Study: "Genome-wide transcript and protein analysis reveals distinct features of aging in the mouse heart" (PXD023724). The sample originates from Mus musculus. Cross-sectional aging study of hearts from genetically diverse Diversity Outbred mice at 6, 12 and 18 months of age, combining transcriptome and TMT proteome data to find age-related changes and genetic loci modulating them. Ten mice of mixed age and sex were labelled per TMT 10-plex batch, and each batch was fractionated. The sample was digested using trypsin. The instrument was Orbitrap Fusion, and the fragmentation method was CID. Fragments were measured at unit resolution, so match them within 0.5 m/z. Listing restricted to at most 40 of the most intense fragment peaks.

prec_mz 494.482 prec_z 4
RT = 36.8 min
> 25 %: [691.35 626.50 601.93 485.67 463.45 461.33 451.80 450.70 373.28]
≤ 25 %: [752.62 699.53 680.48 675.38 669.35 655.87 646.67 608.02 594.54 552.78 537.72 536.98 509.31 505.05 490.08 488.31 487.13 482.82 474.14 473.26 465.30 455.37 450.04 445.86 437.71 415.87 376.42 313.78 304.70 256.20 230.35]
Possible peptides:
#1 (tmt)-HSGDFGADAQGAMSK(tmt) and a calcium ion in place of two protons (+37.947 Da), position not fixed by the fragments - fairly high
Protein match: Myoglobin (Mb, P04247); Species: Mus musculus; Neutral mass: 1973.899 Da
Peak annotations: {"b_4^2": 313.78, "y_1": 376.42, "b_6^2": 415.87, "y_7^2": 461.33, "y_2": 463.45, "y_3": 594.54, "y_10^2": 601.93, "b_4": 626.50, "b_11^2": 655.87, "y_11^2": 675.38, "b_12^2": 691.35}